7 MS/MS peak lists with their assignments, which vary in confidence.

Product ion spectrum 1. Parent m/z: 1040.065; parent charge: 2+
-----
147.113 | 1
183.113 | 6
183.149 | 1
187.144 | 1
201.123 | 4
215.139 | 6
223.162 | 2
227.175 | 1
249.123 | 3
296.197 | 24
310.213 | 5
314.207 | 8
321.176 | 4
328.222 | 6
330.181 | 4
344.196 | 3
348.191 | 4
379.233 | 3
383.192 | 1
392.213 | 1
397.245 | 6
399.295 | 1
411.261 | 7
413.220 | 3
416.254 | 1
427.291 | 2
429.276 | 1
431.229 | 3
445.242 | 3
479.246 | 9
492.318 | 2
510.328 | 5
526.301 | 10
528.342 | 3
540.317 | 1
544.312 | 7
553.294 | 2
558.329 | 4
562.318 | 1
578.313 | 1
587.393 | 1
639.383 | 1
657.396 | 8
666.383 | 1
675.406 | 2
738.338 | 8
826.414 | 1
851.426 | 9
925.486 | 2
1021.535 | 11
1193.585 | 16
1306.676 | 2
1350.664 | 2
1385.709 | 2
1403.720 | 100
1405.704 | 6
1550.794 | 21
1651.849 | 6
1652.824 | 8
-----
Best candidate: VTLLTFPLGDGILC[Carbamidomethyl]VSASSK with an M+1 precursor (confident)
Peaks accounted for: 1403.720: y14, 296.197: b3-H2O, 1550.794: y15, 1193.585: y12, 1021.535: y10, 851.426: y8, 479.246: y5, 314.207: b3, 738.338: y7, 657.396: b6-H2O, 1651.849: y16, 215.139: int(TL), 328.222: int(TLL), 183.113: b2-H2O, 310.213: int(TLL-H2O), 510.328: b5-H2O, 321.176: y3, 201.123: b2, 249.123: int(TF), 528.342: b5, 1385.709: y14-H2O, 1306.676: y13, 427.291: b4, 553.294: int(PLGDGI), 675.406: b6, 399.295: a4, 578.313: y6, 383.192: int(PLGD), 227.175: int(LL), 187.144: int(TL-CO), 392.213: y4, 147.113: y1, 826.414: y16^2+

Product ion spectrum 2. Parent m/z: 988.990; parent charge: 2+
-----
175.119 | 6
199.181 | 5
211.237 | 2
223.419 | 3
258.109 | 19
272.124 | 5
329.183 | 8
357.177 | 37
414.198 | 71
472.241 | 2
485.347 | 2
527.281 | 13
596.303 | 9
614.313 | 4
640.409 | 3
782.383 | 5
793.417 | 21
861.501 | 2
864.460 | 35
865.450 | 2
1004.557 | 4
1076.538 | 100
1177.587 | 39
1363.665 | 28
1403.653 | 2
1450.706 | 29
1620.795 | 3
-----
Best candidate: [Carbamyl]-VDVGLSWTPDAPGTYTVR (fairly confident)
Peaks accounted for: 1076.538: y10, 414.198: b4, 1177.587: y11, 357.177: b3, 864.460: y8, 1450.706: y13, 1363.665: y12, 793.417: y7, 258.109: b2, 527.281: b5, 596.303: b6-H2O, 329.183: a3, 175.119: y1, 272.124: int(DVG), 782.383: y14^2+, 614.313: b6, 1620.795: y15

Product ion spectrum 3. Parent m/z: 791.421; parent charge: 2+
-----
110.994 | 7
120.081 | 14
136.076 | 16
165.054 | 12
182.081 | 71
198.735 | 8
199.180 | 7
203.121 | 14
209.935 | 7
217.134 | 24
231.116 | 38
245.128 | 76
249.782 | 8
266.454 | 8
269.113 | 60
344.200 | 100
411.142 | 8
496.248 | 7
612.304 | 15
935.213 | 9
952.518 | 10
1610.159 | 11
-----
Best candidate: MVLIGGGTGLAPFVSY (fairly confident)
Peaks accounted for: 344.200: b3, 245.128: int(PF), 182.081: y1, 269.113: y2, 231.116: b2, 217.134: int(PF-CO), 136.076: imm. Y, 612.304: y5, 120.081: imm. F, 203.121: a2

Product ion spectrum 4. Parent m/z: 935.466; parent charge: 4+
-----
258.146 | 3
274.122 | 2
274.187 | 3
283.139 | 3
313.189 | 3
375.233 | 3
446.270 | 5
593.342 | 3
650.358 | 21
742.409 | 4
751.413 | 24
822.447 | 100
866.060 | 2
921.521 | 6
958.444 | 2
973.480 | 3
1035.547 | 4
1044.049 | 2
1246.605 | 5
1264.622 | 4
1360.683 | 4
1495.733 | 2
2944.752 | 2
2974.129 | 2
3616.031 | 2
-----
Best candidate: GTVMTASERLAELNGKQWIC[Carbamidomethyl]EVDNNVATGFATVR with an M+1 precursor (fairly confident)
Peaks accounted for: 822.447: y8, 751.413: y7, 650.358: y6, 921.521: y9, 446.270: y4, 1246.605: b12, 1264.622: y12, 1035.547: y10, 258.146: b3, 274.187: y2, 375.233: y3, 593.342: y5, 274.122: int(IC[Carbamidomethyl])

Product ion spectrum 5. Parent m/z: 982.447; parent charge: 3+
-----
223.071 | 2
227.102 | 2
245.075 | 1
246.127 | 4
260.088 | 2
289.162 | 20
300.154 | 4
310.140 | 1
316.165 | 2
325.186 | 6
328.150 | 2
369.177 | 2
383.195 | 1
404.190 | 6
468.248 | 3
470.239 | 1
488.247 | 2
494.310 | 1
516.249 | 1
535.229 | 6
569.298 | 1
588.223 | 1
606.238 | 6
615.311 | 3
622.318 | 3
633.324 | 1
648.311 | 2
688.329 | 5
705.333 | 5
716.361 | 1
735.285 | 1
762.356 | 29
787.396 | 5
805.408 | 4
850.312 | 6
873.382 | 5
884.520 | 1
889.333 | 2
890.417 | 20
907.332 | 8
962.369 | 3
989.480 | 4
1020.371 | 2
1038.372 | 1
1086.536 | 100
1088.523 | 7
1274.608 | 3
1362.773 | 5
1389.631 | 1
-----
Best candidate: FSVAEVTAPETYDEDGM[Oxidation]PVQGGLMDNR with an M+1 precursor (leaning); else FSVAEVTAP[Oxidation]ETYDEDGMPVQGGLMDNR with an M+1 precursor (doubtful)
Peaks accounted for, taking the likeliest candidate: 1086.536: y10, 762.356: y7, 289.162: y2, 890.417: y8, 404.190: y3, 535.229: y4, 606.238: int(PETYD), 325.186: int(PVQ), 787.396: b8-H2O, 705.333: y6, 873.382: y8-NH3, 805.408: b8, 989.480: y9, 300.154: int(VAE), 615.311: b6-H2O, 328.150: int(PET), 227.102: int(PE), 316.165: b3-H2O, 648.311: y5, 716.361: b7-H2O, 516.249: b5-H2O, 245.075: int(DE), 633.324: b6, 310.140: int(PET-H2O), 735.285: int(PETYDE)

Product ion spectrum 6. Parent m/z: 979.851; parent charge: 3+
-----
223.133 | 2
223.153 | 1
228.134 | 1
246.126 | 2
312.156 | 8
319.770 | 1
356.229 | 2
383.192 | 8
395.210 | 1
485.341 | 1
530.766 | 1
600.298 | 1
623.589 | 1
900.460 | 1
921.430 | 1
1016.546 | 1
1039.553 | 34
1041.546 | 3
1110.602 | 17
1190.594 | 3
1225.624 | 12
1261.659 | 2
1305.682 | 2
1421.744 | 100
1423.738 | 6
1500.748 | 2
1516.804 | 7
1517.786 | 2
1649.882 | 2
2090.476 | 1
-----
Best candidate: [Carbamyl]-LKAEDKDYAIVGAVPVDAPGITYIYGR (tentative)
Peaks accounted for: 1421.744: y13, 1039.553: y9, 1110.602: y10, 1225.624: y11, 312.156: int(PVD), 383.192: int(PVDA), 1516.804: b14, 1190.594: b10, 356.229: b3, 600.298: b5, 228.134: int(VGA), 395.210: y3

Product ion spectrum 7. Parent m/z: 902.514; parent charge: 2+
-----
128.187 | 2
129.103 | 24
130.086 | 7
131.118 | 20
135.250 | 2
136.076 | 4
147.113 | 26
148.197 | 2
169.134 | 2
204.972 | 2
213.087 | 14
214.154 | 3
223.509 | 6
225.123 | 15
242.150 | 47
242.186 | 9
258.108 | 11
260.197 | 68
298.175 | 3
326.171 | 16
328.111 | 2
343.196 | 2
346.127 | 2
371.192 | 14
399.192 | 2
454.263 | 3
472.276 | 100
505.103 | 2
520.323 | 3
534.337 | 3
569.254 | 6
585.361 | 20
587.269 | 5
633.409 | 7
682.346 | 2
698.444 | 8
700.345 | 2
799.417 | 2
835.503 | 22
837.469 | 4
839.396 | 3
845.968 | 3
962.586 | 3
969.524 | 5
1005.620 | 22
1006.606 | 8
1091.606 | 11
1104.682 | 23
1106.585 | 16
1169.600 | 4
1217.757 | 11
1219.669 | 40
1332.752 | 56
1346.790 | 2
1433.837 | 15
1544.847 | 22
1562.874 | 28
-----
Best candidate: IQESEIVK[Acetyl]HLLPDIK (fairly confident)
Peaks accounted for: 472.276: y4, 260.197: y2, 1332.752: b11, 242.150: b2, 1219.669: b10, 1562.874: y13, 147.113: y1, 129.103: y1-H2O, 1104.682: y9, 835.503: y7, 585.361: y5, 1106.585: b9, 326.171: int(LPD), 1433.837: y12, 225.123: b2-NH3, 213.087: int(PD), 371.192: b3, 1217.757: y10, 258.108: int(QE), 242.186: y2-H2O, 698.444: y6, 130.086: y1-NH3, 569.254: b5-H2O, 587.269: b5, 969.524: b8, 845.968: y14^2+, 534.337: int(K[Acetyl]HLL), 520.323: int(IVK[Acetyl]H), 214.154: a2, 454.263: y4-H2O, 700.345: b6, 799.417: b7, 682.346: b6-H2O, 346.127: int(ESE), 343.196: a3

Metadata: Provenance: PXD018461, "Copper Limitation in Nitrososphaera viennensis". Taxonomy: Nitrososphaera viennensis EN76. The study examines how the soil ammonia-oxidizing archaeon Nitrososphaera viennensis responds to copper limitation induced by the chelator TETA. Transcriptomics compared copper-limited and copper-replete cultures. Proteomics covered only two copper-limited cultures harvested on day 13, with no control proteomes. Proteolysis was carried out with trypsin. Measured on Q Exactive Plus. Fragment m/z values are singly charged equivalents where a charge could be assigned, and as recorded otherwise.